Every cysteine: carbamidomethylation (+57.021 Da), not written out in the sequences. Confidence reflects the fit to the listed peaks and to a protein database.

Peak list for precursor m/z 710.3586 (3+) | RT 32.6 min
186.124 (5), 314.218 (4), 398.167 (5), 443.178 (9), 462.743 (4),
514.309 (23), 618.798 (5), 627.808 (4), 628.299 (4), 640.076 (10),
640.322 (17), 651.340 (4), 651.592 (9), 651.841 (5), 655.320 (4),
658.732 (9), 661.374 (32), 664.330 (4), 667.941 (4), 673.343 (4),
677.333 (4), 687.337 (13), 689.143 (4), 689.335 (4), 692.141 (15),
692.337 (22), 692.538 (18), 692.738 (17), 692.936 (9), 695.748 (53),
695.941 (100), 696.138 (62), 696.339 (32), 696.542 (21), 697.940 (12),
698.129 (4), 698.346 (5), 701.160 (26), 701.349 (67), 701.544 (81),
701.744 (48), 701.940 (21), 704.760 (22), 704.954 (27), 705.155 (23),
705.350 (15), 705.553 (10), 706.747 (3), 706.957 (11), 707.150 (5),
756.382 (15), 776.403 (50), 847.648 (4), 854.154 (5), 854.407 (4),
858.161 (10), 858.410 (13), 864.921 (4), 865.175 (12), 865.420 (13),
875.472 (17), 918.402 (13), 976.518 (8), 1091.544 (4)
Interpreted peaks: 514.309 y3 +PK(gg)R; 661.374 y4 +F; 776.403 y5 +D; 875.472 y6 +V; 976.518 y7 +T; 1091.544 y8 +D; 687.337 y11^2 +PAN; 186.124 b2 +GK; 314.218 b3 +K; 756.382 b7; 462.743 b9^2 +PA; 677.333 b13^2; 618.798 b12-18^2
ID: GKKPTEDPANDTVDFPK(gg)R
Chance of being right: 0.99
Share of listed intensity explained: 17%
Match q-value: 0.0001
Order taken from the database: G1-K2, P4-D7, P8-A9, P16-R18

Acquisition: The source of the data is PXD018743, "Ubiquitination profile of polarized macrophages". The sample derives from Mus musculus. Sample conditions: material: macrophages; treatment: vehicle (PBS); extract: K-ε-GG ubiquitin remnant peptide enrichment. The peptides come from proteins digested with trypsin. Acquired on Q Exactive with HCD.